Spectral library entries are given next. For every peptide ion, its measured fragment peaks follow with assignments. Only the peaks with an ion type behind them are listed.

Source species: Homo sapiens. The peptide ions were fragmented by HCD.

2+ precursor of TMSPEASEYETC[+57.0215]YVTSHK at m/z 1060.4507
157.097 ... 20 int(SP-CO)
185.092 ... 14 int(SP)
199.107 ... 5 int(PE-CO)
205.100 ... 15 a2+
225.097 ... 5 int(SH)
227.102 ... 29 int(PE)
233.095 ... 20 b2+
266.161 ... 7 y2-H2O+
284.171 ... 20 y2+
296.123 ... 5 int(SPE-H2O)
298.139 ... 35 int(PEA)
314.134 ... 16 int(SPE)
320.127 ... 6 b3+
371.203 ... 18 y3+
385.170 ... 22 int(SPEA)
472.252 ... 38 y4+
514.211 ... 5 int(PEASE)
546.222 ... 5 b5+
571.322 ... 22 y5+
599.246 ... 6 b6-H2O+
617.259 ... 5 b6+
677.277 ... 11 int(PEASEY)
686.274 ... 5 b7-H2O+
734.377 ... 13 y6+
787.834 ... 6 y13++
891.884 ... 16 y15-H2O++
894.406 ... 15 y7+
900.887 ... 100 y15++
935.398 ... 4 y16-H2O++
935.889 ... 10 y16-NH3++
944.406 ... 38 y16++
995.462 ... 39 y8+
1051.454 ... 6 precursor-H2O++
1051.944 ... 16 precursor-NH3++
1106.489 ... 7 y9-H2O+
1124.498 ... 31 y9+
1270.553 ... 4 y10-NH3+
1287.565 ... 41 y10+
1398.596 ... 5 y11-H2O+
1416.618 ... 31 y11+
1486.633 ... 7 y12-NH3+
1503.631 ... 62 y12+
1574.673 ... 33 y13+
1800.780 ... 16 y15+
Reliability: firm, 99%

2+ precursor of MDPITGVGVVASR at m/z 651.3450
175.118 ... 9 y1+
183.148 ... 64 int(PI-CO)
197.128 ... 3 int(IT-H2O)
211.143 ... 21 int(PI)
215.138 ... 10 int(IT)
219.078 ... 2 a2+
247.073 ... 7 b2+
256.165 ... 2 int(VGV)
262.149 ... 3 y2+
294.181 ... 13 int(PIT-H2O)
312.192 ... 12 int(PIT)
326.168 ... 3 int(DPI)
327.201 ... 2 int(GVVA)
333.185 ... 7 y3+
344.125 ... 12 b3+
369.212 ... 8 int(PITG)
432.255 ... 14 y4+
468.280 ... 3 int(PITGV)
470.783 ... 2 y10-H2O++
519.306 ... 15 y11-H2O++
528.313 ... 17 y11++
531.323 ... 7 y5+
558.258 ... 2 b5+
588.344 ... 68 y6+
687.413 ... 15 y7+
744.433 ... 60 y8+
827.477 ... 3 y9-H2O+
845.480 ... 100 y9+
958.562 ... 12 y10+
1055.615 ... 13 y11+
Reliability: firm, 99%

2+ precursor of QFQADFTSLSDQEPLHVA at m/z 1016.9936
120.081 ... 50 immonium F
171.113 ... 13 y2-H2O+
173.129 ... 15 int(SL-CO)
200.104 ... 9 int(QA)
201.124 ... 22 int(SL)
237.136 ... 13 int(HV)
248.140 ... 34 a2+
258.126 ... 14 b2-H2O+
259.109 ... 20 b2-NH3+
276.135 ... 40 b2+
315.130 ... 21 int(QAD)
326.183 ... 34 y3+
348.204 ... 17 int(PLH)
386.183 ... 21 b3-H2O+
387.166 ... 100 b3-NH3+
404.194 ... 31 b3+
447.274 ... 17 int(PLHV)
457.220 ... 12 b4-H2O+
458.203 ... 29 b4-NH3+
462.197 ... 10 int(FQAD)
536.321 ... 76 y5+
572.247 ... 27 b5-H2O+
573.232 ... 48 b5-NH3+
590.257 ... 10 b5+
665.367 ... 11 y6+
720.303 ... 18 b6-NH3+
776.400 ... 15 y7-NH3+
793.426 ... 12 y7+
821.346 ... 9 b7-NH3+
908.448 ... 17 y8+
913.923 ... 12 b16-H2O++
995.480 ... 51 y9+
1007.983 ... 23 precursor-H2O++
1008.474 ... 32 precursor-NH3++
1108.558 ... 26 y10+
1195.596 ... 44 y11+
1296.646 ... 43 y12+
1443.712 ... 26 y13+
1558.748 ... 22 y14+
1629.782 ... 22 y15+
Reliability: firm, 99%

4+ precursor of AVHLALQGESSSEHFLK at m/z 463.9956
129.102 ... 100 y1-H2O+
130.086 ... 39 y1-NH3+
147.112 ... 60 y1+
260.196 ... 30 y2+
308.171 ... 46 b3+
407.265 ... 18 y3+
421.254 ... 39 b4+
467.732 ... 19 y8++
492.292 ... 100 b5+
544.324 ... 15 y4+
560.766 ... 13 y10++
605.377 ... 30 b6+
616.286 ... 18 y11-NH3++
760.395 ... 25 y6+
847.427 ... 19 y7+
934.460 ... 31 y8+
Reliability: firm, 99%